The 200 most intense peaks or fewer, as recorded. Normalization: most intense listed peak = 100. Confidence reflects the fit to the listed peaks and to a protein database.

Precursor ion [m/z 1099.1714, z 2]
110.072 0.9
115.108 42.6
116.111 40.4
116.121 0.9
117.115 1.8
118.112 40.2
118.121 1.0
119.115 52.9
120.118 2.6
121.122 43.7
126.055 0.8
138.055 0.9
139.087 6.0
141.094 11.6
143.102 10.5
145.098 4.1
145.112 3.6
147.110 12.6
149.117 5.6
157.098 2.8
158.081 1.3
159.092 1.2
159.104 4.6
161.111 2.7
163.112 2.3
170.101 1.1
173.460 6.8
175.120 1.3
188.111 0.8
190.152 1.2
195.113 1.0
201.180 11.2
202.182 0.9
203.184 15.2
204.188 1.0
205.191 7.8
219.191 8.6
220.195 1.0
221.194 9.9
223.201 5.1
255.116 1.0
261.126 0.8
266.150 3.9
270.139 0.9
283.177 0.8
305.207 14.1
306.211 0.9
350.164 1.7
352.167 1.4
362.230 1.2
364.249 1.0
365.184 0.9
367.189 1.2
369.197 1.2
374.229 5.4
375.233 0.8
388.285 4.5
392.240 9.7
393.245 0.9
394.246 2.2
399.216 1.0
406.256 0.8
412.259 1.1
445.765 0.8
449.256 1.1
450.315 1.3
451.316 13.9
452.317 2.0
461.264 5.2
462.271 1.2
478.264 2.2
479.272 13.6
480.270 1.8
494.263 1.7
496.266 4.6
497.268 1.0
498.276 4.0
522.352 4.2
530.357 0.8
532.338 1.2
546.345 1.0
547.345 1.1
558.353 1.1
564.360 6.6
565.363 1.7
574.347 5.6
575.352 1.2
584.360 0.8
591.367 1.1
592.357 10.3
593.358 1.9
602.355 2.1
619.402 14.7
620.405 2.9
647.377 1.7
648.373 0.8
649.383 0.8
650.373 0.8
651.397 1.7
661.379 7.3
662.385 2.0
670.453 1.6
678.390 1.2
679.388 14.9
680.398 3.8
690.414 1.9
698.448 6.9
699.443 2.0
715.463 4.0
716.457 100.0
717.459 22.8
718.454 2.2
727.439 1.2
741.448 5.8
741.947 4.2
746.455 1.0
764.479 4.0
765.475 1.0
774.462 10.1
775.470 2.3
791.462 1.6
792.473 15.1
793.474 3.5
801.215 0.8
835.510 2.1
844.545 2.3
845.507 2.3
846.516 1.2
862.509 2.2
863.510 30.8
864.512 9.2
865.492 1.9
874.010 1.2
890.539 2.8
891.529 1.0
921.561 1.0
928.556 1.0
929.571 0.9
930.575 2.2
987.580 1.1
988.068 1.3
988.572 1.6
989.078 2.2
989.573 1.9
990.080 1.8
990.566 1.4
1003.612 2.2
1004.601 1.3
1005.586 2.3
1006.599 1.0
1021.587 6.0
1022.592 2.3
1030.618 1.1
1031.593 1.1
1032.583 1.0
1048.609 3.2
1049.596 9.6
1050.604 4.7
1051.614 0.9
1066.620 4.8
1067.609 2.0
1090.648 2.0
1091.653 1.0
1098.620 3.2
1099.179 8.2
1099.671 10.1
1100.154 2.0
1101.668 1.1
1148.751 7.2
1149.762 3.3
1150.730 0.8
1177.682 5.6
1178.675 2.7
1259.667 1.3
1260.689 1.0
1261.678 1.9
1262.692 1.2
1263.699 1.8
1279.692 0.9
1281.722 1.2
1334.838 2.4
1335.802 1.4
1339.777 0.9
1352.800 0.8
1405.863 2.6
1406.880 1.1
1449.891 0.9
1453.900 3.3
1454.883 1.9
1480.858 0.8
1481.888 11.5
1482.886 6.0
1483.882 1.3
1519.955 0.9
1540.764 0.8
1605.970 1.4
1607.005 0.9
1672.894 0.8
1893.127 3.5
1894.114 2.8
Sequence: (itraq8)-SSISLAWK(itraq8)PPAK(itraq8), firm, 99%
Modified residues: an iTRAQ 8-plex tag on the N-terminus, an iTRAQ 8-plex tag on K8 and an iTRAQ 8-plex tag on K12 | Elemental formula: C81[13C]21H169N24[15N]3O25 | Calculated mass: 2196.3399 Da | Precursor mass error: -5.3 ppm | Explained intensity: 66% | Backbone bonds with an ion: 11 of 11 | Neutral mass: 2196.328 Da
Fragment matches:
- reporter, 115.11
- reporter, 116.11
- reporter, 116.12
- reporter, 117.12
- reporter, 118.11
- reporter, 118.12
- reporter, 119.12
- reporter, 120.12
- reporter, 121.12
- Imm-W, 159.09
- int. PP, 195.11
- int. PPA, 266.15
- a1, 364.25
- b1, 392.24
- b1 13C, 393.25
- y1, 451.32
- y1 13C, 452.32
- b2-H2O, 461.26
- b2-H2O 13C, 462.27
- b2, 479.27
- b2 13C, 480.27
- y2, 522.35
- int. K(itraq8)P, 530.36
- a3, 564.36
- a3 13C, 565.36
- b3-H2O, 574.35
- b3-H2O 13C, 575.35
- b3, 592.36
- b3 13C, 593.36
- y3, 619.40
- y3 13C, 620.41
- a4, 651.40
- b4-H2O, 661.38
- b4-H2O 13C, 662.39
- b4, 679.39
- b4 13C, 680.40
- y4-H2O, 698.45
- y4-NH3, 699.44
- y4, 716.46
- y4 13C, 717.46
- b8++, 741.45
- b8++ 13C, 741.95
- a5, 764.48
- b5-H2O, 774.46
- b5-H2O 13C, 775.47
- b5, 792.47
- b5 13C, 793.47
- a6, 835.51
- b6-H2O, 845.51
- b6-H2O 13C, 846.52
- b6, 863.51
- b6 13C, 864.51
- b11-NH3++, 865.49
- b11++, 874.01
- a7, 1021.59
- a7 13C, 1022.59
- b7-H2O, 1031.59
- b7, 1049.60
- b7 13C, 1050.60
- b7 13C2, 1051.61
- precursor-NH3++, 1090.65
- y5, 1148.75
- y5 13C, 1149.76
- y6, 1334.84
- y7, 1405.86
- b8, 1481.89
- b8 13C, 1482.89
- b8 13C2, 1483.88
- y9, 1605.97

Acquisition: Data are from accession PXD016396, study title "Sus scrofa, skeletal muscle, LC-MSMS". The sample analysed here came from Sus scrofa domesticus. Sample details: run type: fraction series; strain: Duroc x Landrace x Large White crossbred; material: longissimus dorsi skeletal muscle; multiplexed diets: control (1.31% lysine), lysine deficiency (0.83% lysine), lysine rescue, pooled reference; fraction: 10. Enzyme used for proteolysis: trypsin. Instrument: Orbitrap Fusion; fragmentation: HCD.